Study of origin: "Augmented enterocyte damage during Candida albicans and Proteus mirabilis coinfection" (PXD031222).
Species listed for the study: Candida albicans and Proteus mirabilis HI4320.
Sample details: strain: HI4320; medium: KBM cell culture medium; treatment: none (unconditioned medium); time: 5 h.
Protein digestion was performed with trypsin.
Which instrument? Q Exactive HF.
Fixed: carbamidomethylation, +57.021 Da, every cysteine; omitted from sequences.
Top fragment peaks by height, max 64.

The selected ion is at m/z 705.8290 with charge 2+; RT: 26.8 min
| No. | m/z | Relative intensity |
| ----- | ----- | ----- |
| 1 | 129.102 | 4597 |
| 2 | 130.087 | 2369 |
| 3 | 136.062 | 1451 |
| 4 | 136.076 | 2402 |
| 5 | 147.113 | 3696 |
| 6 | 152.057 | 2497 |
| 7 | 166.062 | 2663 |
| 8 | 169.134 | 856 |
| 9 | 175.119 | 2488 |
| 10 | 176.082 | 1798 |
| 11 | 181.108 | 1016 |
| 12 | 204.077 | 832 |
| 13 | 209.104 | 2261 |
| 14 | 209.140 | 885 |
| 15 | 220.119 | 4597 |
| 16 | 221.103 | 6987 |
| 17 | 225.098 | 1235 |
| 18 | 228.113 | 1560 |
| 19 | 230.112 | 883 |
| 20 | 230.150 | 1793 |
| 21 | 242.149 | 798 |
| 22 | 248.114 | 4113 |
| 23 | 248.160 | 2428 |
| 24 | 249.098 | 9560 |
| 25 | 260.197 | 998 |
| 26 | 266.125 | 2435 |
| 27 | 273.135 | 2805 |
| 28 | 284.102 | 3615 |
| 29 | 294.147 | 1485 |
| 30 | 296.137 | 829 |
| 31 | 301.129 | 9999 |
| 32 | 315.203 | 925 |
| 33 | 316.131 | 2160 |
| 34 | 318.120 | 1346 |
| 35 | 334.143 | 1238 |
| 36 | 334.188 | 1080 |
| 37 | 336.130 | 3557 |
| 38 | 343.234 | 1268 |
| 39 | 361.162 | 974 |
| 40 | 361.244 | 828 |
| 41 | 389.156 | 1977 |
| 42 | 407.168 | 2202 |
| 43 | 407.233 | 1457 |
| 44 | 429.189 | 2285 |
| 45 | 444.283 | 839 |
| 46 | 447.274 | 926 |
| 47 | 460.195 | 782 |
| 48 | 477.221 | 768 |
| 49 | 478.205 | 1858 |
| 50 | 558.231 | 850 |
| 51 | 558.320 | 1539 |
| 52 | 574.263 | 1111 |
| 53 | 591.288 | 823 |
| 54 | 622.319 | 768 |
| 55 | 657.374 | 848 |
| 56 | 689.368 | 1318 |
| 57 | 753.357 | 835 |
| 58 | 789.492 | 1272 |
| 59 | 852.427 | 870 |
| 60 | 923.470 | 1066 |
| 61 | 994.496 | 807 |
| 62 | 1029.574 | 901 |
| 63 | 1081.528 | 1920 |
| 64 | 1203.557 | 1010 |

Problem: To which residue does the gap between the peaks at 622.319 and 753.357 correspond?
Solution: The difference is 131.038, which corresponds to methionine (M), residue mass 131.040.

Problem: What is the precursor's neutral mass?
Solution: M = (m/z − 1.00728) × 2 = 1409.643 Da.

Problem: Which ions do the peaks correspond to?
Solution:
249.098 → b2-NH3
129.102 → y1-H2O
248.114 → b2-H2O
147.113 → y1
336.130 → b3-NH3
266.125 → b2
248.160 → y2
136.076 → immonium Y
130.087 → y1-NH3
407.168 → b4-NH3
1081.528 → y10-CH4SO
478.205 → b5-NH3
230.150 → y2-H2O
558.320 → y5-CH4SO
689.368 → y6-CH4SO
343.234 → y3-H2O
230.112 → SAA internal
852.427 → y7-CH4SO
444.283 → y4-CH4SO
753.357 → y6
296.137 → HSA internal
361.244 → y3
994.496 → y9-CH4SO
622.319 → y5
477.221 → b5-H2O

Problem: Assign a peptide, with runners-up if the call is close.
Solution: QHSAAYMNM[Oxidation]LTK
Chance of being right: 0.85
Could also be: QHSAAYM[Oxidation]NMLTK [0.15]
Likely also present: YHQEPVHILM[Oxidation]K [z=2] - y2 294.147, b2 301.129, y3 407.233, b3 429.189, b4 558.231, y5 657.374